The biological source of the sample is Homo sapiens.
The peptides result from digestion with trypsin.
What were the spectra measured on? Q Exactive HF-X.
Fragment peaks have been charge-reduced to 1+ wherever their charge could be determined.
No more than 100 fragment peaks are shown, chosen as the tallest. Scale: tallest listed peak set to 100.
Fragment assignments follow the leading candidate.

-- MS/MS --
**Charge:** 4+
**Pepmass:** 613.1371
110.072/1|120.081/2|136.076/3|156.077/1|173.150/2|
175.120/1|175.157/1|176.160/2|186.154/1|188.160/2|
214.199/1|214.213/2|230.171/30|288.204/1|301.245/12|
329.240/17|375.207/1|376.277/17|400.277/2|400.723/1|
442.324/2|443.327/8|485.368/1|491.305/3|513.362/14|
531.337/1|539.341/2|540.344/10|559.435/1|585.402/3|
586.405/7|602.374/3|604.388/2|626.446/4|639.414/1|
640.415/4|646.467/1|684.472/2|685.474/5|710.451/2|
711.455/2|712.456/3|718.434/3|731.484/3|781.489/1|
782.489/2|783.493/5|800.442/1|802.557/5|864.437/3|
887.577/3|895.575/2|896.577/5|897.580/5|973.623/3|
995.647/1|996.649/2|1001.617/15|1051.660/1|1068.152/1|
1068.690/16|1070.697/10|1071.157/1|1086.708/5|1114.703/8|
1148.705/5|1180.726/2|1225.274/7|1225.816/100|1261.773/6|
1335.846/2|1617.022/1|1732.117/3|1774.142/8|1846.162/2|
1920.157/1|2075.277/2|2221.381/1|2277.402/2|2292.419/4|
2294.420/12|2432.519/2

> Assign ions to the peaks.
376.28 → y(1) +K(tmt)
491.31 → y(2) +D
604.39 → y(3) +L
718.43 → y(4) +N
1335.85 → y(7) +FIK(tmt)
731.48 → b(3) +(tmt)-K(tmt)SG
887.58 → b(5) +VG
1001.62 → b(6) +N
1114.70 → b(7) +I
1261.77 → b(8) +F
1732.12 → b(10) +IK(tmt)
1846.16 → b(11) +N
559.44 → a(1)
646.47 → a(2)
973.62 → a(6)
1086.71 → a(7)
1225.27 → parent 2+
120.08 → F immonium
230.17 → tag ion

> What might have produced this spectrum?
(tmt)-K(tmt)SGVGNIFIK(tmt)NLDK(tmt) (very high, 99%)

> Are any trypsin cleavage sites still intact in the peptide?
The enzyme failed to cut after K1 and K10, giving a count of 2.

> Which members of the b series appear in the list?
b3, b5, b6, b7, b8, b10 and b11.

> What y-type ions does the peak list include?
y1, y2, y3, y4 and y7.

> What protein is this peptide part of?
Polyadenylate-binding protein 1 (PABPC1, P11940), residues 95 to 108; the same sequence is also encoded elsewhere (other genes: 1).